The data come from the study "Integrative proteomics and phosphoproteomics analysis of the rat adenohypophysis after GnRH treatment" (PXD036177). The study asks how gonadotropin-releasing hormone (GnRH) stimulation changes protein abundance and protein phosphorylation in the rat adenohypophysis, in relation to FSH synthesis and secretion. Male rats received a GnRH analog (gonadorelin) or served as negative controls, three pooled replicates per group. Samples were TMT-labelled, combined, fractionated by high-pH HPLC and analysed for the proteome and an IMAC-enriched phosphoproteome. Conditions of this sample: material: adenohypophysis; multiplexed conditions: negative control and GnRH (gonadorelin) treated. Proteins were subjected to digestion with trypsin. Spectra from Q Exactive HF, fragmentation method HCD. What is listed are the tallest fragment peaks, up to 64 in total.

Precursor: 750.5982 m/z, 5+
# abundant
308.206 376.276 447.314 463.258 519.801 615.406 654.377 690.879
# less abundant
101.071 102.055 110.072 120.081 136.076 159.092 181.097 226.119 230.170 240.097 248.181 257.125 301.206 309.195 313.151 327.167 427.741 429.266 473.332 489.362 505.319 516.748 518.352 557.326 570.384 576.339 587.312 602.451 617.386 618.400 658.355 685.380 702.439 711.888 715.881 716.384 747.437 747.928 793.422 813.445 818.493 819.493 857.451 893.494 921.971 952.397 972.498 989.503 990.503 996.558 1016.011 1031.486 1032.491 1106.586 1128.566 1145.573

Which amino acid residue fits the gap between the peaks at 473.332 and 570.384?
Observed difference: 97.052. Matching residue: proline (P). Residue mass: 97.053.

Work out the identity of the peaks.
y(1) +K[+229.1629] 376.276
y(2) +P 473.332
y(3) +P 570.384
y(9)++ 654.377
y(10)++ +D 711.888
y(11)++ +Y 793.422
y(12)++ +Q 857.451
y(13)++ +E 921.971
y(14)++ +T 972.498
y(15)++ +S 1016.011
y(17)++ +PQ 1128.566
b(3) +[+229.1629]-GYH 587.312
b(4) +A 658.355
b(6)++ +PV 427.741
b(7)++ +A 463.258
b(8)++ +L 519.801
b(9)++ +L 576.339
b(11)++ +ND 690.879
int(PQ) 226.119
int(PQS) 313.151
immonium Q 101.071
immonium E 102.055
immonium H 110.072
immonium F 120.081
immonium Y 136.076
whole tag 230.170

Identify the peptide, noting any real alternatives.
[+229.1629]-GYHAPVALLNDIPQSTEQYDPFAEHRPPK[+229.1629] (confidence 0.99)

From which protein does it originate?
Splicing factor 3B subunit 1 (Sf3b1, G3V7T6), residues 83 to 111; number of other genes with the same peptide: 1.

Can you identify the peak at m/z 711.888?
m/z: 711.888 | Ion: y(10)++ | Description: the last 10 residues (DPFAEHRPPK), charge 2+

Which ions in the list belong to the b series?
b3, b4, b6, b7, b8, b9 and b11.